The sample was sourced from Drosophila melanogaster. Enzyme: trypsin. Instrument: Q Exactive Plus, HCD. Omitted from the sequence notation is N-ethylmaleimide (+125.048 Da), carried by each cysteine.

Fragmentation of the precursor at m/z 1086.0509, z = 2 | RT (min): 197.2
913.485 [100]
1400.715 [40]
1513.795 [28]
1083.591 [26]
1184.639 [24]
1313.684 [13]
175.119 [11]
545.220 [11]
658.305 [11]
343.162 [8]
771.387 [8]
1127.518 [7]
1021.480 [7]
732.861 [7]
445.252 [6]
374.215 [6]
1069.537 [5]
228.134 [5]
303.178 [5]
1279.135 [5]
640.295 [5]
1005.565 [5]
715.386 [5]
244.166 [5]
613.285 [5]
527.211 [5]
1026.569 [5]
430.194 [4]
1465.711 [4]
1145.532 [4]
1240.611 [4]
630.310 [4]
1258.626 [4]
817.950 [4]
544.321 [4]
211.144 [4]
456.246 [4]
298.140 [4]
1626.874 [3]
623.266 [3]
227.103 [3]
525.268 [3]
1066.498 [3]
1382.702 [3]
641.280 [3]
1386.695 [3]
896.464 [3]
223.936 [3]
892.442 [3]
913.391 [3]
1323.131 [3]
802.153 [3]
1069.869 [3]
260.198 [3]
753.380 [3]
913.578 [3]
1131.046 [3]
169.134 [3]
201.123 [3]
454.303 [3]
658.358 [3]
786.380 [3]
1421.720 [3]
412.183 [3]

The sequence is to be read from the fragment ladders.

Since the precursor at m/z 1086.0509 has charge 2+, its neutral mass is 2170.087 Da.

y ladder from the C-terminus, baseline water + proton = 19.018:
y1 175.119: +156.101 = R
y2 303.178: +128.059 = Q
y3 374.215: +71.037 = A
y4 445.252: +71.037 = A
y5 544.321: +99.069 = V
y6 658.358: +114.037 = N
y7 715.386: +57.028 = G
y9 913.485: +198.099 = a gap that could be P + T
y10 1026.569: +113.084 = L/I
y11 1083.591: +57.022 = G
y12 1184.639: +101.048 = T
y13 1313.684: +129.045 = E
y14 1400.715: +87.031 = S
y15 1513.795: +113.080 = L/I
y16 1626.874: +113.079 = L/I
MH+ exceeds the last y ion by 544.22, corresponding to an open gap

Series: b; read from: N-terminus; start: a proton (1.007):
b? 430.194: +429.187 = an open gap
b? 545.220: +115.026 = D
b? 658.305: +113.085 = L/I
b? 771.387: +113.082 = L/I
b? 1145.532: +374.145 = an open gap
b? 1258.626: +113.094 = L/I

The steps fix [gap 429.187]DLLSETGL[gap 198.099]GNVAAQR, where a mass stands for residues that they leave open. Read L as L or I.

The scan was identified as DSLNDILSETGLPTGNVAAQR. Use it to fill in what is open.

The gap of 429.187 is DSLN, calculated 429.186.
The gap of 198.099 is PT, calculated 198.100.
Total: 2170.087 Da calculated, 2170.087 Da from the precursor.

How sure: very high
Ions assigned:
175.119,y1
201.123,int(SL)
211.144,int(LP)
228.134,int(LN)
298.140,b3-H2O
303.178,y2
343.162,int(LND)
374.215,y3
412.183,b4-H2O
430.194,b4
445.252,y4
456.246,int(LNDI)
527.211,b5-H2O
544.321,y5
545.220,b5
630.310,a6
640.295,b6-H2O
641.280,b6-NH3
658.305,b6
658.358,y6
715.386,y7
753.380,b7-H2O
771.387,b7
896.464,y9-NH3
913.485,y9
1026.569,y10
1083.591,y11
1127.518,b11-H2O
1145.532,b11
1184.639,y12
1240.611,b12-H2O
1258.626,b12
1313.684,y13
1382.702,y14-H2O
1400.715,y14
1513.795,y15
1626.874,y16